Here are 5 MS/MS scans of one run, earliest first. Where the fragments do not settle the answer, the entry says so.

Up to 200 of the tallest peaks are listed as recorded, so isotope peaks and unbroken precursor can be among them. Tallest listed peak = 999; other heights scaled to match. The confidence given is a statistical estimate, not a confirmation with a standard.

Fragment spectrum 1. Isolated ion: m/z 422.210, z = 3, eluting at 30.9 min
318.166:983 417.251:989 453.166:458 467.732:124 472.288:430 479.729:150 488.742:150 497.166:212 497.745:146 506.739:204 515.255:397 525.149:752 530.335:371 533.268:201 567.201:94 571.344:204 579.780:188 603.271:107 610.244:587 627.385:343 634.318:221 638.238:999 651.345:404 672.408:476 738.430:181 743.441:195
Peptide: AQADDLPLVGNK and an aluminium ion in place of three protons (+23.958 Da), position not fixed by the fragments
How sure: 90%
Peak labels:
| m/z | ion |
|---|---|
| 417.25 | y4 |
| 488.74 | y9-H2O 2+ |
| 497.75 | y9 2+ |
| 525.15 | b5 |
| 530.34 | y5 |
| 533.27 | y10 2+ |
| 610.24 | a6 |
| 627.39 | y6 |
| 638.24 | b6 |

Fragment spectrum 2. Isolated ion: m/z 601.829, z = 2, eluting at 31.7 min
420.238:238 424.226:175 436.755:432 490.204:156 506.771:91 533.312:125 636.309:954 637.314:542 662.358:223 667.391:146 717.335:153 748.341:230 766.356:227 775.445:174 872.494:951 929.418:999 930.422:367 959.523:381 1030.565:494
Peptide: TAASPLEIC[+71.0371]VK
How sure: 90%
Peak labels:
| m/z | ion |
|---|---|
| 436.76 | y7 2+ |
| 506.77 | y9-H2O 2+ |
| 533.31 | y4 |
| 662.36 | y5 |
| 775.45 | y6 |
| 872.49 | y7 |
| 959.52 | y8 |
| 1030.57 | y9 |

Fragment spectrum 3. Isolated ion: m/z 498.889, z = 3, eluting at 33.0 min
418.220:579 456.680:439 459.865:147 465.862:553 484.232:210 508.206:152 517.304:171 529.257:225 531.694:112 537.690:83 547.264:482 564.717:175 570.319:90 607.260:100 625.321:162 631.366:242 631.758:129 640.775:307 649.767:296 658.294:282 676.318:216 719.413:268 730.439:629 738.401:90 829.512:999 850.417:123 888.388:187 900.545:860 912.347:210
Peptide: VPGLSEPDEEGWR with an aluminium ion in place of three protons (+23.958 Da) (unlocalised)
How sure: 90%
Peak labels:
| m/z | ion |
|---|---|
| 418.22 | y3 |
| 465.86 | y12 3+ |
| 529.26 | y4-H2O |
| 547.26 | y4 |
| 564.72 | y9 2+ |
| 607.26 | b6 |
| 649.77 | y11 2+ |
| 658.29 | y5-H2O |
| 676.32 | y5 |
| 888.39 | y7 |

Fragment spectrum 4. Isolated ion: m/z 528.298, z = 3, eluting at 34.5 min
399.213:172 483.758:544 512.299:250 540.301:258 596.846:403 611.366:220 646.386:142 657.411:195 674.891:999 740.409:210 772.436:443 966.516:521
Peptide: SFGVLIHDQGIALRG
How sure: 90%
Calculated monoisotopic mass: 1581.8627 Da | From protein: 2-Cys peroxiredoxin BAS1, chloroplastic (BAS1, Q96291)
Peak labels:
| m/z | ion |
|---|---|
| 483.76 | y9 2+ |
| 540.30 | y10 2+ |
| 596.85 | y11 2+ |
| 646.39 | y12 2+ |
| 674.89 | y13 2+ |
| 966.52 | y9 |

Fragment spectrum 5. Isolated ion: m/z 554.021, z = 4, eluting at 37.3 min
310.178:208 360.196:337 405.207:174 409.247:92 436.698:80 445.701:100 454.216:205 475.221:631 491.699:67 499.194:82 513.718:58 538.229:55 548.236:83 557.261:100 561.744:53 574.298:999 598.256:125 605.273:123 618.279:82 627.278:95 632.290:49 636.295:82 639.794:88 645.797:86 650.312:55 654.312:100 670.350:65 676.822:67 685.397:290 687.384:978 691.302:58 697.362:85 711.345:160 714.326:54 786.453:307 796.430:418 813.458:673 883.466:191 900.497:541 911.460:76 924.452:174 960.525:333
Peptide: SSSLQSHTSNFLNVLVDANR + an aluminium ion in place of three protons (+23.958 Da) (site open)
How sure: 40%
Peak labels:
| m/z | ion |
|---|---|
| 360.20 | y3 |
| 454.22 | y8-NH3 2+ |
| 499.19 | y4 |
| 598.26 | y5 |
| 636.30 | b12-H2O 2+ |
| 711.35 | y6 |
| 924.45 | y8 |

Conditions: Source species: Arabidopsis thaliana. The study asks how loss of ABC1 atypical kinases changes the protein composition of chloroplast plastoglobules and thylakoids in Arabidopsis. Wild type and null mutants abc1k1, abc1k3 and abc1k6 were grown on soil, and plastoglobule and thylakoid proteins were separated on two gels (biological replicates). Each lane was cut into gel slices and analysed by label-free LC-MS/MS. The sample: strain: Col-0; time: 2.5 weeks growth; medium: soil, 16 hour photoperiod. Digestion enzyme: trypsin. MS used: Q Exactive.